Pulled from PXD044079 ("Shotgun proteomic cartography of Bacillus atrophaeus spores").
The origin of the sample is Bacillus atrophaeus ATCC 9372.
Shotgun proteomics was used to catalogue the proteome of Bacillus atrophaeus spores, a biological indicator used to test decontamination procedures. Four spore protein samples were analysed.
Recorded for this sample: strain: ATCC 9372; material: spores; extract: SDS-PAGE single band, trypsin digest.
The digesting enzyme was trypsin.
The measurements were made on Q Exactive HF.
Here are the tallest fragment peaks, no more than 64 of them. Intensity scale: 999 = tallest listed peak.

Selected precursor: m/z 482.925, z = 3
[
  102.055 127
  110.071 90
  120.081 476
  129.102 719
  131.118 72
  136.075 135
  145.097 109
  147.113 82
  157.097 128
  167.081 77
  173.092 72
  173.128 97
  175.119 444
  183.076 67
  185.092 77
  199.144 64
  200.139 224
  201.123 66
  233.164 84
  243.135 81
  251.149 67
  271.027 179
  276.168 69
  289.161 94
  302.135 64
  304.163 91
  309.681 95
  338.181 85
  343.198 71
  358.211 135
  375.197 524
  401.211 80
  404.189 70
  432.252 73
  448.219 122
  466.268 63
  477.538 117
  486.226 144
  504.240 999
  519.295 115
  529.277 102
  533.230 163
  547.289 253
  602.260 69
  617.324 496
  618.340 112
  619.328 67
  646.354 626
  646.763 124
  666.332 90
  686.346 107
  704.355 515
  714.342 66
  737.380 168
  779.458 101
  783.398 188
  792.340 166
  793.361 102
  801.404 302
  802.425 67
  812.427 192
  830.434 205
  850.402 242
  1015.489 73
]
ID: VGFKDVPSLEAER
Estimated probability: 99%
Calculated mass: 1445.7514 Da
Share of listed intensity explained: 69%
Bond coverage: 10 of 12
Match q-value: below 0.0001
Protein match: Tyrosine--tRNA ligase (tyrS, A0ABM5LZV2)
Taxon: Bacillus atrophaeus
What each peak is:
ion	m/z
immonium E	102.06
immonium F	120.08
a2	129.10
b2	157.10
int PS-H2O	167.08
int SL-CO	173.13
y1	175.12
int PS	185.09
int SL	201.12
int LE	243.14
a3	276.17
b3	304.16
int KDV	343.20
y3	375.20
y7 2+	401.21
b4	432.25
int GFKD	448.22
y4-H2O	486.23
y4	504.24
a5	519.30
b5-H2O	529.28
b5	547.29
y5	617.32
b6	646.35
y6-H2O	686.35
y6	704.36
y7-H2O	783.40
y7	801.40
b8-H2O	812.43
b8	830.43
y9	1015.49